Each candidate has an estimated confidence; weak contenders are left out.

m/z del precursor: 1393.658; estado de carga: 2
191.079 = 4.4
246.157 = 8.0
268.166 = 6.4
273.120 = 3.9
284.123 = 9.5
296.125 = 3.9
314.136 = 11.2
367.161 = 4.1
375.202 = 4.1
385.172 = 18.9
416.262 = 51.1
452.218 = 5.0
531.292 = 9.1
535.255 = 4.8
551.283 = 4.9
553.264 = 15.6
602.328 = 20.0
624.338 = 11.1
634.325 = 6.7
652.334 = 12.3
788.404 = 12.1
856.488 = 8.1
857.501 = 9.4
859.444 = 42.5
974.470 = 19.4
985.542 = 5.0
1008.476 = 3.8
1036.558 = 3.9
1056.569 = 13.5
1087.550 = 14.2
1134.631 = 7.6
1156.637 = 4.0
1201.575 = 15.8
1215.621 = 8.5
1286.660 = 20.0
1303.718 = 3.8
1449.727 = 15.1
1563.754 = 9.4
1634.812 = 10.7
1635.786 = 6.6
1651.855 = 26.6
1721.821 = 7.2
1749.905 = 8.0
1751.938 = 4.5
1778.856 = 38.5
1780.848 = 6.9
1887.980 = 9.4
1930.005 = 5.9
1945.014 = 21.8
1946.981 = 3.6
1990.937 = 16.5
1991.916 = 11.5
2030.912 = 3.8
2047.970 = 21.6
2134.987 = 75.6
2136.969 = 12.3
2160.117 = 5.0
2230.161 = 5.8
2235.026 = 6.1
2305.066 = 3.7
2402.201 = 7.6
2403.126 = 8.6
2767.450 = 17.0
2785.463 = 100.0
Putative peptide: TPDAPAVSGPDGSANYAQLDAWADGIAR (0.99)
Formula: C120H180N34O43
Share of listed intensity explained: 62%
Backbone bonds with an ion: 22 of 27
From protein: Tyrocidine synthase 1 (tycA, A0ABY3ZDH1)
Taxon: Streptomyces rimosus
Stretches of unproven order: T1-D3, P10-D11, G25-I26, A27-R28
Annotated peaks:
| m/z | ion |
|---|---|
| 246.157 | y2+ +AR |
| 416.262 | y4+ +GI |
| 531.292 | y5+ +D |
| 602.328 | y6+ +A |
| 788.404 | y7+ +W |
| 859.444 | y8+ +A |
| 974.470 | y9+ +D |
| 1087.550 | y10+ +L |
| 1215.621 | y11+ +Q |
| 1286.660 | y12+ +A |
| 1449.727 | y13+ +Y |
| 1563.754 | y14+ +N |
| 1634.812 | y15+ +A |
| 1721.821 | y16+ +S |
| 1778.856 | y17+ +G |
| 1990.937 | y19+ +PD |
| 2047.970 | y20+ +G |
| 2134.987 | y21+ +S |
| 2305.066 | y23+ +AV |
| 1201.575 | y24++ +P |
| 314.136 | b3+ +TPD |
| 385.172 | b4+ +A |
| 553.264 | b6+ +PA |
| 652.334 | b7+ +V |
| 1008.476 | b11+ |
| 2030.912 | y20-NH3+ |
| 296.125 | b3-H2O+ |
| 367.161 | b4-H2O+ |
| 535.255 | b6-H2O+ |
| 634.325 | b7-H2O+ |
| 624.338 | a7+ |
| 268.166 | internal-PAV |
| 273.120 | internal-SAN |
| 284.123 | internal-PDA |
| 452.218 | internal-PDAPA |
| 551.283 | internal-PDAPAV |

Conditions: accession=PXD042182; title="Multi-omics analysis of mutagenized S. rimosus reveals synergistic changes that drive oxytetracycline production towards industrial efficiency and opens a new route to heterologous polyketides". Sample: Streptomyces rimosus subsp. rimosus. Sample details: material: cells. The proteins had been digested by trypsin. Acquisition was done on Q Exactive HF. The software merged each recognised isotope cluster into one peak at charge 1.